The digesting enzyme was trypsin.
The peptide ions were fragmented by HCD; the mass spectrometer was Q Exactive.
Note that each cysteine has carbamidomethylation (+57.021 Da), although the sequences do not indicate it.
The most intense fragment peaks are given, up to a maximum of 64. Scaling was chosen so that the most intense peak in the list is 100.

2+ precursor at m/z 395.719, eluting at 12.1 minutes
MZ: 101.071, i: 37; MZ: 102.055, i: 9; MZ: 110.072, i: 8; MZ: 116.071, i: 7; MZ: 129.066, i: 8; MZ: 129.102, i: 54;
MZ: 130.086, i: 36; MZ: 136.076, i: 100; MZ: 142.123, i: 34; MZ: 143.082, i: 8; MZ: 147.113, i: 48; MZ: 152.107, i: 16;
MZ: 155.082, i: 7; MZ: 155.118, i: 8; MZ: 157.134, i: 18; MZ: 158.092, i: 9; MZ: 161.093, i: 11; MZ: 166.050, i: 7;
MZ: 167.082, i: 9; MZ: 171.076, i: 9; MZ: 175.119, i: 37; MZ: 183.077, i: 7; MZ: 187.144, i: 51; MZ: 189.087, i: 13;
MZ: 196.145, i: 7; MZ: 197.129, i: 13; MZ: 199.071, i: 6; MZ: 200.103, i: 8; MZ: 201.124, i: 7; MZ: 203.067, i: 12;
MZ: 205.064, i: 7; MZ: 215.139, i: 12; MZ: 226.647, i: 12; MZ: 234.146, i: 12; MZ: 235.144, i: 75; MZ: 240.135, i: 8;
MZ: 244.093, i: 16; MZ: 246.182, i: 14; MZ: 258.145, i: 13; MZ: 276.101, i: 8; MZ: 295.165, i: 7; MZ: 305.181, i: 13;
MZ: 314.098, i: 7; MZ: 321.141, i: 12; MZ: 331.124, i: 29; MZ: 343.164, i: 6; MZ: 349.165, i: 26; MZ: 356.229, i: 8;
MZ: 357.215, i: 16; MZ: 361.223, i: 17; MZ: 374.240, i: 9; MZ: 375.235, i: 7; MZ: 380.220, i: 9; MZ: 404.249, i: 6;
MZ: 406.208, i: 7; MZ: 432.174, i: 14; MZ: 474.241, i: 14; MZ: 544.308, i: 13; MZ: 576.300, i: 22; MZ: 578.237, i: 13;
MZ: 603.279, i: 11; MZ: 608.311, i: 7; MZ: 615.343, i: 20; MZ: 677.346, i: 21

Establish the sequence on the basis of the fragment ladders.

The 2+ precursor at m/z 395.719 corresponds to a neutral mass of 789.423 Da.

y ions, from the C-terminus, starting at water plus a proton (19.018):
y1 147.113: +128.095 = K
y2 246.182: +99.069 = V
y3 374.240: +128.058 = Q
y5 576.300: +202.060 = tentatively A + M, or D + S, order unknown
y6 677.346: +101.046 = T
Remainder from the last y ion to MH+: 113.08 = L/I

Reading, N- to C-terminus: LT[gap 202.060]QVK (unresolved stretches are given as masses). L = Leu or Ile.

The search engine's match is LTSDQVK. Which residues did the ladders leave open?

SD accounts for the 202.060 gap (calc. 202.059).
Calculated mass 789.423 Da; observed 789.423 Da.

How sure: 98%
Matched peaks: 101.071 is Imm-Q; 129.102 is y1-H2O; 130.086 is y1-NH3; 147.113 is y1; 187.144 is a2; 197.129 is b2-H2O; 215.139 is b2; 246.182 is y2; 331.124 is internal-SDQ; 343.164 is internal-DQV; 356.229 is y3-H2O; 357.215 is y3-NH3; 374.240 is y3; 432.174 is internal-TSDQ; 576.300 is y5; 677.346 is y6